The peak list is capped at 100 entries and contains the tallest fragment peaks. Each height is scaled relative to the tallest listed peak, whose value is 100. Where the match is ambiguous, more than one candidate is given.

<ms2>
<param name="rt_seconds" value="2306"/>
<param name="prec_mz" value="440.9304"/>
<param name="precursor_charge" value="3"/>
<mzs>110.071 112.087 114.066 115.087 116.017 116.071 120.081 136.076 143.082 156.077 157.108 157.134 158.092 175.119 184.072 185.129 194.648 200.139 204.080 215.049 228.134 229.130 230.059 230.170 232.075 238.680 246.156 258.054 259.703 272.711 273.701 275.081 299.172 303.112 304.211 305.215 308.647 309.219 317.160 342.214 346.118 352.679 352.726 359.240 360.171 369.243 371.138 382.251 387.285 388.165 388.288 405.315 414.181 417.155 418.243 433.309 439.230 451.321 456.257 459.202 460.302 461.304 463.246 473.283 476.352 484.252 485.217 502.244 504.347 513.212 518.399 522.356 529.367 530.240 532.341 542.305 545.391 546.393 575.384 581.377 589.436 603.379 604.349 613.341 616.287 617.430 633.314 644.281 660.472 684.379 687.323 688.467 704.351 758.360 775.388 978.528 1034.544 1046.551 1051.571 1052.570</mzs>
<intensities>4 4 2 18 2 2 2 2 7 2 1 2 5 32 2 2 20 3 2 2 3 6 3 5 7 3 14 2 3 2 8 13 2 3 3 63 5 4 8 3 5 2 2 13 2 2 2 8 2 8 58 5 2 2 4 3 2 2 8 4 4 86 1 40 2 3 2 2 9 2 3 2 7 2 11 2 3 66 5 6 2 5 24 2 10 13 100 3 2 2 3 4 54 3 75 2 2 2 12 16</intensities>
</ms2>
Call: LK(+304.21)AAC(+57.02)NLAR (prob. 99%)
Intensity explained: 68%
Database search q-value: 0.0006
Organism: Mus musculus
Assignments: {"y5": 633.314, "y7": 775.388, "b2": 546.393, "whole tag": 305.215, "y6": 704.351, "y4": 473.283, "y1": 175.119, "y8++": 604.349, "AA-CO internal": 115.087, "y2": 246.156, "b3": 617.430, "y3": 359.240, "C(+57.02)N internal": 275.081, "y5-NH3": 616.287, "K(+304.21)A internal": 504.347, "C(+57.02)NL internal": 388.165, "y4-NH3": 456.257, "y5++": 317.160, "b2++": 273.701, "AA internal": 143.082, "b2-NH3": 529.367, "AC(+57.02) internal": 232.075, "y2-NH3": 229.130, "y1-NH3": 158.092, "K(+304.21)AA internal": 575.384, "AC(+57.02)N internal": 346.118, "y5-NH3++": 308.647, "AC(+57.02)NL internal": 459.202, "b4": 688.467, "Imm-R-NH3": 112.087, "b3++": 309.219, "AAC(+57.02) internal": 303.112, "y3-NH3": 342.214, "y7-NH3": 758.360, "NL-CO internal": 200.139, "NL internal": 228.134, "y6-NH3": 687.323, "a2": 518.399, "a3": 589.436, "y6++": 352.679, "AC(+57.02)-CO internal": 204.080, "LA-CO internal": 157.134, "NLA internal": 299.172, "K(+304.21)A-CO internal": 476.352, "AAC(+57.02)N internal": 417.155, "LA internal": 185.129, "a4": 660.472, "y1-H2O": 157.108}

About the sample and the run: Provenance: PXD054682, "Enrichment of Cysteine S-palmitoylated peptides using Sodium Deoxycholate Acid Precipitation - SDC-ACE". The study covers Acyrthosiphon pisum and Mus musculus. Conditions of this sample: material: tissue membrane protein fraction (pooled TMT mix of six tissues); tmt channels: kidney, heart, brain, liver, brown adipose tissue, white adipose tissue (2 replicates each), tissue mixture; extract: SDC-ACE enriched de-palmitoylated peptides; method: TMTpro labelling, high pH RP fractionation, Orbitrap Exploris 480, HCD; fraction: high pH fraction 04. Proteolysis: trypsin. The method of fragmentation was HCD.